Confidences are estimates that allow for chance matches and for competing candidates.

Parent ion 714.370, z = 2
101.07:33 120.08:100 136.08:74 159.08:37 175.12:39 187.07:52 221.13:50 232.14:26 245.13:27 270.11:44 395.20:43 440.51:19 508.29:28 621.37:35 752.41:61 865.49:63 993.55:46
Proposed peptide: GETFQLMLLYGR, very strong
Modified residues: none; Elemental formula: C65H102N16O18S; Matched intensity: 91%; Protein: RCG31930 (Mup4, A0A8I6A4R9); Protein positions: 130-141; Taxon: Rattus norvegicus; Measured neutral mass: 1426.725 Da; Specificity: one end was not made by the enzyme; Residues the ladder does not order: G1-E2, T3-F4
Fragment assignments: Imm-Q at 101.07, Imm-F at 120.08, Imm-Y at 136.08, a2 at 159.08, y1 at 175.12, b2 at 187.07, y2 at 232.14, internal-LM at 245.13, b3-H2O at 270.11, y3 at 395.20, y4 at 508.29, y5 at 621.37, y6 at 752.41, y7 at 865.49, y8 at 993.55

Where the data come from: Sample: Rattus norvegicus. Sample details: method: nanoLC-MS/MS, data-dependent acquisition, label-free. The sample was digested using trypsin.